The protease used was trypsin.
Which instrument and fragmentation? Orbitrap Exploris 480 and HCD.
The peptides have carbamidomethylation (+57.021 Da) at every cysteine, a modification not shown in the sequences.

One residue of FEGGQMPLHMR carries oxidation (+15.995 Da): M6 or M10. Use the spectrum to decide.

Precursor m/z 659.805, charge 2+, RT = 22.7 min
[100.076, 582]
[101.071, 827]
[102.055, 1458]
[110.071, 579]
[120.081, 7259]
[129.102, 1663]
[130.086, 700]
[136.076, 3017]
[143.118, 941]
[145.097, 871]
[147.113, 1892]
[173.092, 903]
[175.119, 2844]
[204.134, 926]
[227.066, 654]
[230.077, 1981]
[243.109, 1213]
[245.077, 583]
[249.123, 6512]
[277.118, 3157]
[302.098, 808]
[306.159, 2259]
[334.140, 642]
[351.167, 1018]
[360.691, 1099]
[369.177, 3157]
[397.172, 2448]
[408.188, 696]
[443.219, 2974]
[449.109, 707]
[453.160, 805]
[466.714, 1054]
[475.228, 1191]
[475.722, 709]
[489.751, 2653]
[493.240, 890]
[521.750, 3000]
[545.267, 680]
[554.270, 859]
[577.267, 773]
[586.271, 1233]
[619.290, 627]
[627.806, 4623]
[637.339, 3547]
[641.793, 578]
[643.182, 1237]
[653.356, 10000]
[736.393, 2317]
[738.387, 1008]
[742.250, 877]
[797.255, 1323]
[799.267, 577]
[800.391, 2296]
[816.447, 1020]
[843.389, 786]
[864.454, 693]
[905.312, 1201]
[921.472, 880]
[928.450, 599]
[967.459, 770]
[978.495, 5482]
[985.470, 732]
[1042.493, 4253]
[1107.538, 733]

The fragment evidence, y2 at 306.159, y3 at 443.219 and y5 at 653.356, agrees with M6 but not with M10. The modification is assigned to M6: FEGGQM(ox)PLHMR.

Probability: 0.99
Peak assignments:
| m/z | ion |
|---|---|
| 175.119 | y1 |
| 306.159 | y2 |
| 443.219 | y3 |
| 653.356 | y5 |
| 800.391 | y6 |
| 928.450 | y7 |
| 985.470 | y8 |
| 493.240 | y8^2+ |
| 1042.493 | y9 |
| 521.750 | y9^2+ |
| 586.271 | y10^2+ |
| 277.118 | b2 |
| 334.140 | b3 |
| 736.393 | y6-CH4SO |
| 864.454 | y7-CH4SO |
| 921.472 | y8-CH4SO |
| 978.495 | y9-CH4SO |
| 489.751 | y9-CH4SO^2+ |
| 1107.538 | y10-CH4SO |
| 554.270 | y10-CH4SO^2+ |
| 577.267 | y10-H2O^2+ |
| 249.123 | a2 |
| 627.806 | p-CH4SO^2+ |
| 243.109 | internal-GGQ |
| 101.071 | immonium Q |
| 102.055 | immonium E |
| 110.071 | immonium H |
| 120.081 | immonium F |